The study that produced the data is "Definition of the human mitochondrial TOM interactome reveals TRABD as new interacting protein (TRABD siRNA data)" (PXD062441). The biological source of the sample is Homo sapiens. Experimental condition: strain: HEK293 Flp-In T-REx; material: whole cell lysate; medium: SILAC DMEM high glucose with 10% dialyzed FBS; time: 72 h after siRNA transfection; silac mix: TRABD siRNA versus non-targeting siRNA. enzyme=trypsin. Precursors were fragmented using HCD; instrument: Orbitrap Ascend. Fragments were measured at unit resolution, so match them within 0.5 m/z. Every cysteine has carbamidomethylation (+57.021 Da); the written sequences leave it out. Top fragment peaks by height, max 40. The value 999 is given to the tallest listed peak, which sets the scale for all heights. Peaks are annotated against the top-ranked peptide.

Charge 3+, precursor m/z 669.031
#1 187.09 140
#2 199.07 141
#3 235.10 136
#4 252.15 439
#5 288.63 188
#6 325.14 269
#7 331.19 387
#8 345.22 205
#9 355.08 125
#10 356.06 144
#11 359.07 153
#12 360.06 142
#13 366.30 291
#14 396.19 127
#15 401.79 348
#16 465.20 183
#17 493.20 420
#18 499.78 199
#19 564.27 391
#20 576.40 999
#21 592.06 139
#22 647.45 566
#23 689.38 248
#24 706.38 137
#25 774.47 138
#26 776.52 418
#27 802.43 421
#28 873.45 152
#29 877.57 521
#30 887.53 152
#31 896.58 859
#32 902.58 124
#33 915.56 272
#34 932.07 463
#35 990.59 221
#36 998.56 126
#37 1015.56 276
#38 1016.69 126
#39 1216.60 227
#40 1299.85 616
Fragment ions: 576.40 y5, 288.63 y5^2, 689.38 y6, 345.22 y6^2, 802.43 y7, 401.79 y7^2, 1216.60 y11, 774.47 y14^2, 706.38 b13-H2O^2
Best hit: NLTEEMAGLDEIIAK(+8.01)LTK(+8.01) (70%)
Precursor neutral mass: 2004.071 Da